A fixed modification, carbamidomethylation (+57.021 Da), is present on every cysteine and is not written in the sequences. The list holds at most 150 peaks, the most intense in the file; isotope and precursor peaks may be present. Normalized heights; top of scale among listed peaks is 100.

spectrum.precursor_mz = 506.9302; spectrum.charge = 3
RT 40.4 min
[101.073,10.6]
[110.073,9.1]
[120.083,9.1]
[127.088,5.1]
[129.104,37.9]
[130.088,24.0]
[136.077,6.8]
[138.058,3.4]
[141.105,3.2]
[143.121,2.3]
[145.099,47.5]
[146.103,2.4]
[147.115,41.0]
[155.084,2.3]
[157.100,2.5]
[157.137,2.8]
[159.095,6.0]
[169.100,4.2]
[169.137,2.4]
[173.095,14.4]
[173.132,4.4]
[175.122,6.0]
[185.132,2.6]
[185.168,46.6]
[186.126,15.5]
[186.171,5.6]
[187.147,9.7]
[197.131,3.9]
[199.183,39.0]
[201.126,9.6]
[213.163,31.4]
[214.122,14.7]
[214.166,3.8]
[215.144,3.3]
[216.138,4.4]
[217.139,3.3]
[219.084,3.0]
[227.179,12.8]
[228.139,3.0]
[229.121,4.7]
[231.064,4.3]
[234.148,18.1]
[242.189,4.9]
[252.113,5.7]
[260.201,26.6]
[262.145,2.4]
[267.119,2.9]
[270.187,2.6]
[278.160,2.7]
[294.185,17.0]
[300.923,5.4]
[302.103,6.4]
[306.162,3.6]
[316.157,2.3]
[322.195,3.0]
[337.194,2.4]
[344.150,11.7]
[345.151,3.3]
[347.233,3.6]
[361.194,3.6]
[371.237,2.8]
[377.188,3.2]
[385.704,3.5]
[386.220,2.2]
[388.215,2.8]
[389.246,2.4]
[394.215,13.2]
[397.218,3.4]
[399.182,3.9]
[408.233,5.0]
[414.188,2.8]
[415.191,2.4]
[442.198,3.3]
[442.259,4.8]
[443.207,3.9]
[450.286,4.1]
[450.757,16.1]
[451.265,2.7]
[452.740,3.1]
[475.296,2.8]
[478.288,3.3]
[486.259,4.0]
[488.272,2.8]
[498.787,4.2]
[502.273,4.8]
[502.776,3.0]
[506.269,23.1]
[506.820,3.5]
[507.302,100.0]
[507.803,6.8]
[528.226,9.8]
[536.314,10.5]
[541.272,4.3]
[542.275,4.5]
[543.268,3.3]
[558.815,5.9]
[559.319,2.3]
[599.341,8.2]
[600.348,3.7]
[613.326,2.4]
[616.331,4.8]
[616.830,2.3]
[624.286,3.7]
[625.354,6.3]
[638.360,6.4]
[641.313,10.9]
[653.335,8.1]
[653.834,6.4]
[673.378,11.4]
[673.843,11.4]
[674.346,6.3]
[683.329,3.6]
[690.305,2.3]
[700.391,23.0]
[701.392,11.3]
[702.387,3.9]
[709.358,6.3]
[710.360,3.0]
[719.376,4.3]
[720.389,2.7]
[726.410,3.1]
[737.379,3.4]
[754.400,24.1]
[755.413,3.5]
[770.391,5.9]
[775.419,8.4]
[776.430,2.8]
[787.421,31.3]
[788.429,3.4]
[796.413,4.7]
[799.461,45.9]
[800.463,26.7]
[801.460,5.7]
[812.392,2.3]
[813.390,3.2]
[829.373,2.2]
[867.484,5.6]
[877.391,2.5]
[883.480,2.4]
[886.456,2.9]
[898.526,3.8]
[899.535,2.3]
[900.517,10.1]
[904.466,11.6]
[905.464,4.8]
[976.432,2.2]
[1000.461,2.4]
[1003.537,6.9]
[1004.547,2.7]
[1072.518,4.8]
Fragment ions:
147.115 → y1
234.148 → y2
347.233 → y3
475.296 → y4
638.360 → y5
775.419 → y6
388.215 → y6++
904.466 → y7
452.740 → y7++
1003.537 → y8
502.273 → y8++
558.815 → y9++
616.331 → y10++
673.843 → y11++
709.358 → y12++
173.095 → b2
129.104 → y1-H2O
130.088 → y1-NH3
216.138 → y2-H2O
886.456 → y7-H2O
155.084 → b2-H2O
145.099 → a2
302.103 → internal-ADD
344.150 → internal-DDL
415.191 → internal-ADDL
101.073 → immonium Q
110.073 → immonium H
136.077 → immonium Y
146.103 → a2 iso1
345.151 → internal-DDL iso1
502.776 → y8++ iso1
559.319 → y9++ iso1
616.830 → y10++ iso1
674.346 → y11++ iso1
905.464 → y7 iso1
1004.547 → y8 iso1
Putative peptide: TADDLVEHYQLSK
Certainty: fairly high
Mods: none; Chemical formula: C66H103N17O24; Order not fixed by the main ion series: none
Probably mixed in: LLNHFEIK, charge 2, m/z 507.30; its peaks: b2 227.179, y2 260.201, y3 389.246, b4 478.288, y4 536.314, b5 625.354, y5 673.378, b6 754.400, y6 787.421, b7 867.484

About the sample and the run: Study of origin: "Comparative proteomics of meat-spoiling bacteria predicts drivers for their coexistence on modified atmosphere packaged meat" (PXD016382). Sample conditions: material: bacterial cells; medium: meat simulation medium; time: exponential growth phase. Protease used: trypsin. Instrument: Q Exactive HF-X (fragmentation by HCD).